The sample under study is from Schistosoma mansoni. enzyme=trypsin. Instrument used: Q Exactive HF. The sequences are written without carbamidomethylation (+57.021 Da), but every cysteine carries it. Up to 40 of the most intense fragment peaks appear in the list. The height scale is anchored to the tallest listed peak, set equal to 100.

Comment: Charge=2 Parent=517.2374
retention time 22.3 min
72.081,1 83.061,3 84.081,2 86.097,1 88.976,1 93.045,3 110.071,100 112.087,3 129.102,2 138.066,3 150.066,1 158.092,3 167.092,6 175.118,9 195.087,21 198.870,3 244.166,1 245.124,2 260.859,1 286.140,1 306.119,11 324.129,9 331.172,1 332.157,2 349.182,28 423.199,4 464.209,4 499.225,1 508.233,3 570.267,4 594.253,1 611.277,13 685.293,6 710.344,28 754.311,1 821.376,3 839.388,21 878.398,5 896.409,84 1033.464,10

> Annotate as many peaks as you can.
175.12 is y1 +R, 349.18 is y3 +SS, 464.21 is y4 +D, 611.28 is y5 +F, 710.34 is y6 +V, 839.39 is y7 +E, 896.41 is y8 +G, 195.09 is b2 +HG, 324.13 is b3 +E, 423.20 is b4 +V, 570.27 is b5 +F, 685.29 is b6 +D, 158.09 is y1-17, 245.12 is y2-17, 331.17 is y3-18, 332.16 is y3-17, 594.25 is y5-17, 821.38 is y7-18, 878.40 is y8-18, 306.12 is b3-18, 754.31 is b7-18, 167.09 is a2, 508.23 is precursor-18^2, 1033.46 is precursor, 286.14 is int. GEV, 72.08 is imm V, 110.07 is imm H, 112.09 is imm R-17

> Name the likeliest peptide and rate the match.
HGEVFDSSR
Reliability: near certain, 99%
Also possible: nothing close

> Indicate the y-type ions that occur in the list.
y1, y3, y4, y5, y6, y7 and y8.

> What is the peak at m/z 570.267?
The ion observed at m/z 570.267 is b5. It represents the first 5 residues (HGEVF), charge 1+.

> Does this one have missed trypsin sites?
The peptide contains none.

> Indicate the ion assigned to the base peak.
mz=110.071; ion=imm H; description=the immonium ion of histidine